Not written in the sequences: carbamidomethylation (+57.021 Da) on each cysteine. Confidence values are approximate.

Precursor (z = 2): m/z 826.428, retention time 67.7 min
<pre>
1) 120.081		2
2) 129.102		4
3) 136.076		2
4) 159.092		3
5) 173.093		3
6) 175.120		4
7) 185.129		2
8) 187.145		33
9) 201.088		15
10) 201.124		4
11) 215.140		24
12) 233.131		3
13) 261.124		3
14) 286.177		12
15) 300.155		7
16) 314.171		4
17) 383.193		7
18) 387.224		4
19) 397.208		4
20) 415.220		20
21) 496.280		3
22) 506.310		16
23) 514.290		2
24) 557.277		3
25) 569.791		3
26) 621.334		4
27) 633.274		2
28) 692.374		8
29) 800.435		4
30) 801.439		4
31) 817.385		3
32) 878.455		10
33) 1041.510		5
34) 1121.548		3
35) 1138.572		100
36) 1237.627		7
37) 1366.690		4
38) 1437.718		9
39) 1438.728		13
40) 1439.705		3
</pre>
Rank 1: TIAEVPYWADALFR, near certain, 99%
PTMs: none
Formula: C79H114N18O21
Calculated mass: 1650.8406 Da
Share of listed intensity explained: 91%
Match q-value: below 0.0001
Observed mass: 1650.841 Da
Residues the ladder does not order: T1-I2, A11-F13
Peaks accounted for:
120.081  immonium F
136.076  immonium Y
159.092  immonium W
173.093  internal-AE-CO
175.120  y1
185.129  internal-IA
187.145  a2
201.088  internal-AE
215.140  b2
233.131  internal-PY-CO
261.124  internal-PY
286.177  b3
300.155  internal-AEV
314.171  internal-IAE
387.224  a4
397.208  b4-H2O
415.220  b4
496.280  b5-H2O
506.310  y4
514.290  b5
569.791  y9²⁺
621.334  y5
692.374  y6
878.455  y7
1041.510  y8
1121.548  y9-NH3
1138.572  y9
1237.627  y10
1366.690  y11
1437.718  y12
1438.728  y12 M+1

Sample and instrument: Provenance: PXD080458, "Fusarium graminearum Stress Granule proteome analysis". The sample under study is from Fusarium graminearum. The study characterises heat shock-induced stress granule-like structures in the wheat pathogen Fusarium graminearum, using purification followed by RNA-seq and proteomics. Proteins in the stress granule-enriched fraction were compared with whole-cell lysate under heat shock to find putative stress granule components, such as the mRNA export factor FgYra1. The sample: extract: stress granule-enriched fraction. Protease used: trypsin. Measured on Q Exactive.